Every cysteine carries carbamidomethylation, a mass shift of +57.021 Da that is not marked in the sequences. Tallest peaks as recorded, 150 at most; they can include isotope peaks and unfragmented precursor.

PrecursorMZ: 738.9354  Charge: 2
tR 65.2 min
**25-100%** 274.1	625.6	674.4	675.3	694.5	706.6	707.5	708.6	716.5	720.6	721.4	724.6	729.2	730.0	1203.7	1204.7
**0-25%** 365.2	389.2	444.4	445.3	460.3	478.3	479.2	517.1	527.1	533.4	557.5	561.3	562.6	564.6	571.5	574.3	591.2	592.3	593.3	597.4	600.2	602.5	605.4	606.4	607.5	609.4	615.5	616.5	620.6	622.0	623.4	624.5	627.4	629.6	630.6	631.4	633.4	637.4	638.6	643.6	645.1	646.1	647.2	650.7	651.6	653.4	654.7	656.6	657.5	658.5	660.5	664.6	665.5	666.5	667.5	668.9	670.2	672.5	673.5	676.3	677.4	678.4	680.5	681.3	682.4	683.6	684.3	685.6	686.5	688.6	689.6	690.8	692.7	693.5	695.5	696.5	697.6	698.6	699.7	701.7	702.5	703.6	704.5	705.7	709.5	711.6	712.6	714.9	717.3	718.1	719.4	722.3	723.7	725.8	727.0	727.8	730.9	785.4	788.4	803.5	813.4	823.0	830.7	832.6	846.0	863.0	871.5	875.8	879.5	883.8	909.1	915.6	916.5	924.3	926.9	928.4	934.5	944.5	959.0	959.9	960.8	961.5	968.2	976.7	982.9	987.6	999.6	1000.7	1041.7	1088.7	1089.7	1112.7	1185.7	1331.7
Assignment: VQHIQLLQKN(deam)VR
Confidence: confident, 99%
Other possibilities: n/a
PTMs: deamidation on N10
Elemental formula: C65H113N21O18
Intensity explained: 21%
Bond coverage: 9 of 11
Protein: Fibrinogen alpha chain (FGA, P02671)
Location: 149-160
Order taken from the database: Q8-K9, V11-R12
Assigned peaks: 274.1 (y2) | 365.2 (b3) | 389.2 (y3) | 460.3 (b4-18) | 478.3 (b4) | 606.4 (b5) | 625.6 (y10(2+)) | 627.4 (y5-18) | 689.6 (y11(2+)) | 719.4 (b6) | 730.0 (precursor-18(2+)) | 832.6 (b7) | 871.5 (y7) | 999.6 (y8) | 1000.7 (y8 M+1) | 1088.7 (b9) | 1089.7 (b9 M+1) | 1112.7 (y9) | 1185.7 (b10-18) | 1203.7 (b10) | 1204.7 (b10 M+1)

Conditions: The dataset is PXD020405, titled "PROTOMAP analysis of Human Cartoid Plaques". Source organism: Homo sapiens. Sample conditions: material: carotid atherosclerotic plaque tissue; clinical group: carotid atherosclerosis; method: SDS-PAGE in-gel tryptic digest, label-free LC-MS/MS; fraction: gel band 1. Peptides were produced with trypsin as the protease. Fragmented using CID. Low-resolution MS/MS; allow 0.5 m/z on fragment masses.